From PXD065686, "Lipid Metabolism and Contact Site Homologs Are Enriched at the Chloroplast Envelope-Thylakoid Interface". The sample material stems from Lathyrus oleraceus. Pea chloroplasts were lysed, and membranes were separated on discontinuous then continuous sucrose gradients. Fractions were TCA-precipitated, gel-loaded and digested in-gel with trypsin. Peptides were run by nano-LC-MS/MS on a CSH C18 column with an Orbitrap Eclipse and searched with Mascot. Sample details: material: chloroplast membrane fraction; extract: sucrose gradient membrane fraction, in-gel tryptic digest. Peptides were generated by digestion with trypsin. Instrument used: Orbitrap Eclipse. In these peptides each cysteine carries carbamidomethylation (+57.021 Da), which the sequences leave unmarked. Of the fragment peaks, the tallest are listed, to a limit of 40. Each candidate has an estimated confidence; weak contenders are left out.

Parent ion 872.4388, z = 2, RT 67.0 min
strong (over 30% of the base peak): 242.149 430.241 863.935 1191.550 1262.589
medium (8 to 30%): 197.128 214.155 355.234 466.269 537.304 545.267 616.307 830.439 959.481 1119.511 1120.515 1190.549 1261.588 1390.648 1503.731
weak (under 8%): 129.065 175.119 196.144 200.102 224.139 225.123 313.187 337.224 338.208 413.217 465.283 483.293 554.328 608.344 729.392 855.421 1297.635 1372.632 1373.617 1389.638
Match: QILQAACETLADPASR
Reliability: 0.99
Modifications: only the fixed ones; Molecular formula: C72H122N22O26S; Monoisotopic mass: 1742.8621 Da; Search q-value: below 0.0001; Protein match: ARC6 IMS domain-containing protein (KIW84_060142, A0A9D4W021); Residues: 132-147; Taxon: Pisum sativum; Precursor neutral mass: 1742.863 Da; Order not shown by the fragments: Q1-I2, P13-S15
Annotation:
m/z 430.241: y4
m/z 863.935: precursor-NH3^2
m/z 242.149: b2
m/z 214.155: a2
m/z 1261.588: y12
m/z 1190.549: y11
m/z 1119.511: y10
m/z 830.439: y8
m/z 355.234: b3
m/z 537.304: b5-NH3
m/z 959.481: y9
m/z 616.307: y6
m/z 545.267: y5
m/z 466.269: b4-NH3
m/z 729.392: y7
m/z 338.208: b3-NH3
m/z 337.224: b3-H2O
m/z 313.187: internal-LQA
m/z 465.283: b4-H2O
m/z 1389.638: y13
m/z 224.139: b2-H2O
m/z 1372.632: y13-NH3
m/z 175.119: y1
m/z 483.293: b4
m/z 413.217: y4-NH3
m/z 225.123: b2-NH3
m/z 554.328: b5
m/z 608.344: b6-NH3
m/z 200.102: internal-QA